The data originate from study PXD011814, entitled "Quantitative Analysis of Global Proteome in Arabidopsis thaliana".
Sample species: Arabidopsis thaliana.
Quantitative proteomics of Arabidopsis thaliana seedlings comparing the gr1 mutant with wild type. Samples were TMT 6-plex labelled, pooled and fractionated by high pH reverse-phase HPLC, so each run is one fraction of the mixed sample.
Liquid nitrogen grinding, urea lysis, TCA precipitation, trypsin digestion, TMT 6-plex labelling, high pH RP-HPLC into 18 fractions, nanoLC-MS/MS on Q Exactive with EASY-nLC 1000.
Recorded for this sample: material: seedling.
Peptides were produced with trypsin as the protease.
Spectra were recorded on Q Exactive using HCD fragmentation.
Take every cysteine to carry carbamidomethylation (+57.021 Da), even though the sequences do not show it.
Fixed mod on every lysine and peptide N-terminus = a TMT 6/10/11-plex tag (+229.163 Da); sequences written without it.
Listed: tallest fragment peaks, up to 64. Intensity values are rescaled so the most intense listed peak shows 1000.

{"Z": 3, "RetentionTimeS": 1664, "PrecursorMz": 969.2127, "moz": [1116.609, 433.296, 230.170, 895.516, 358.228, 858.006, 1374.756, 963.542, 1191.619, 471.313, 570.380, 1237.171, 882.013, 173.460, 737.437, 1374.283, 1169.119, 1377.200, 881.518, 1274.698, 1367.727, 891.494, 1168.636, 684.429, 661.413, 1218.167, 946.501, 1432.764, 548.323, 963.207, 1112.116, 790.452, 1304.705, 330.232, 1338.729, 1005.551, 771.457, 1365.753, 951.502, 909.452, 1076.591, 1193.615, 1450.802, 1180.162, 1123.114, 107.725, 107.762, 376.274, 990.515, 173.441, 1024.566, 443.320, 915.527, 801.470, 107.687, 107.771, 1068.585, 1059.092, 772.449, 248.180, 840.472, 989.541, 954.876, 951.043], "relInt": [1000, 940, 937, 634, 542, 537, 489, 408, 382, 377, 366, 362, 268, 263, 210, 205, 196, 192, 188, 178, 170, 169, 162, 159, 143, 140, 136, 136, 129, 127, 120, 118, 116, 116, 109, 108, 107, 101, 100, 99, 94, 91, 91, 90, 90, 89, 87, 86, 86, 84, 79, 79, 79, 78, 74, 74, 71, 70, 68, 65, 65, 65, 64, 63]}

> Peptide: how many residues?
It has 20 residues.

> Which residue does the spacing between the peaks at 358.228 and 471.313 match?
The spacing comes out at 113.085. That corresponds to leucine or isoleucine (L/I), residue mass 113.084.

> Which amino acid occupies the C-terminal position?
Residue: lysine (K).

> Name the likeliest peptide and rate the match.
QLVNSSFADLQKPQTELDGK (confidence 0.99)

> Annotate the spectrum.
intact tag 230.17; a1 330.23; b1 358.23; y1 376.27; y2 433.30; a2 443.32; b2 471.31; y3 548.32; b3 570.38; y4 661.41; b4 684.43; y9^2 737.44; b5 771.46; y5-H2O 772.45; y5 790.45; y10^2 801.47; b6-H2O 840.47; y11^2 858.01; y6 891.49; b12^2 895.52; y12^2 915.53; y13^2 951.04; p-H2O^3 963.21; p-NH3^3 963.54; b7 1005.55; y14^2 1024.57; y15-H2O^2 1059.09; b8 1076.59; y8 1116.61; b16^2 1123.11; y17^2 1168.64; b9 1191.62; y18^2 1218.17; b18^2 1237.17; y19^2 1274.70; b10 1304.71; b11 1432.76

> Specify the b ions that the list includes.
b1, b2, b3, b4, b5, b7, b8, b9, b10, b11, b12, b16 and b18.

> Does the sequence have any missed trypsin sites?
None.

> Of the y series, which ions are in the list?
y1, y2, y3, y4, y5, y6, y8, y9, y10, y11, y12, y13, y14, y17, y18 and y19.